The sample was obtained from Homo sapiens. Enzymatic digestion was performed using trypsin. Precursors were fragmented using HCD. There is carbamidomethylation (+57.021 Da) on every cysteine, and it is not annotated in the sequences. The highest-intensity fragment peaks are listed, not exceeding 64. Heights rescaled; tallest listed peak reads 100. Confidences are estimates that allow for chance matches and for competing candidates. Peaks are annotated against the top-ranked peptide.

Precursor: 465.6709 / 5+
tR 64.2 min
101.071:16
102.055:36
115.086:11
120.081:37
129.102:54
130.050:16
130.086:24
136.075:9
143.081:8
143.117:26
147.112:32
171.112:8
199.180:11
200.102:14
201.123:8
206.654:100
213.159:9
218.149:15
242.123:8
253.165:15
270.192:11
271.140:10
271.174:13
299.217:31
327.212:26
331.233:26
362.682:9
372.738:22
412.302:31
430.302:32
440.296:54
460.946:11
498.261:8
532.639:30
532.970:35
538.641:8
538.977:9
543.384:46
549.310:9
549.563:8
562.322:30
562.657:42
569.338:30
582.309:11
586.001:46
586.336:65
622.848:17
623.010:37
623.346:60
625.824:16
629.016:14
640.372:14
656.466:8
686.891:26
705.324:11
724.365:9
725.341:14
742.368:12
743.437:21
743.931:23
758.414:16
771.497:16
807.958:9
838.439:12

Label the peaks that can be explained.
101.071  Imm-Q
102.055  Imm-E
129.102  y1-H2O
130.086  y1-NH3
147.112  y1
253.165  b2-NH3
270.192  b2
271.140  int AAQ
299.217  a3
327.212  b3
372.738  y6++
412.302  a4
440.296  b4
538.641  y13+++
538.977  y13+++ isotope
562.322  y14+++
562.657  y14+++ isotope
569.338  b5
586.001  y15+++
586.336  y15+++ isotope
622.848  y10++
623.346  b6-NH3
629.016  y16+++
640.372  b6
686.891  y11++
743.437  y12++

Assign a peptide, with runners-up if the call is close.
{"LRGLEAAQIKELEELRQTVK": "near certain, 99%"}
Likely co-fragmented peptide: QKQLEDILVLAK (3+, m/z 466.62): y2 218.149, y3 331.233, y4 430.302, y5 543.384, y6 656.466, b6 742.368, y7 771.497